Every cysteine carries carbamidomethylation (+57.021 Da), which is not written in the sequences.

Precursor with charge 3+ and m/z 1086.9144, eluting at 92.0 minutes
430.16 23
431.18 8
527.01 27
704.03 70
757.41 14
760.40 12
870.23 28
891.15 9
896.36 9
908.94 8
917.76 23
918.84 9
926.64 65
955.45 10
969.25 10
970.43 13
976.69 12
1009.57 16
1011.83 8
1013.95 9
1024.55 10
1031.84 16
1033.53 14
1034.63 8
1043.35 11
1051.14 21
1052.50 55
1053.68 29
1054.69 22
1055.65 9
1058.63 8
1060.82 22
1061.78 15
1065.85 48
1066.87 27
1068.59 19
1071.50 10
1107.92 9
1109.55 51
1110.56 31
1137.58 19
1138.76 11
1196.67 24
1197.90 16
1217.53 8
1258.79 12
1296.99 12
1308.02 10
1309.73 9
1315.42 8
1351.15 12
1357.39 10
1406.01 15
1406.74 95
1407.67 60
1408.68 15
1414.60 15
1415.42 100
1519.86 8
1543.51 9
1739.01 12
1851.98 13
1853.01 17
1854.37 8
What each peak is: y4 = 430.16 | y8 = 757.41 | y10 +PT = 955.45 | y11 +P = 1052.50 | y11++ = 527.01 | y12 +G = 1109.55 | y13 +S = 1196.67 | y14 +L = 1309.73 | y15 +P = 1406.74 | y15++ = 704.03 | y16 +L = 1519.86 | y16++ = 760.40 | b10 = 1024.55 | b11 +L = 1137.58 | b17 = 1739.01 | b17++ = 870.23 | b18 +L = 1851.98 | b18++ = 926.64 | b20++ +PL = 1031.84 | b27++ = 1315.42 | b28++ +A = 1351.15 | b29++ +Q = 1414.60 | y4 isotope = 431.18 | y11 isotope = 1053.68 | y12 isotope = 1110.56 | b11 isotope = 1138.76 | y15 isotope = 1407.67 | b18 isotope = 1853.01
Plausible peptides: {"VRGPDAAPFLLGLSTNELPLSGPPTGAAQPSAR with an M+1 precursor": "more likely than not, 75%", "VRGPDAAPFLLGLSTN[+0.9840]ELPLSGPPTGAAQPSAR": "less likely, 15%"}
From protein: Iron-sulfur cluster assembly factor IBA57, mitochondrial (Iba57, Q8CAK1)
Location: 61-93
Protein's organism: Mus musculus
Precursor neutral mass: 3257.721 Da (M+1 peak)

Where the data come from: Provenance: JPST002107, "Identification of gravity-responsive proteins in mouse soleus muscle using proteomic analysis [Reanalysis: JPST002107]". Sampled organism(s): Mus musculus. Enzyme used for proteolysis: trypsin. Measured on LTQ Orbitrap Elite (CID). Fragment masses are of low resolution, good to about 0.5 m/z.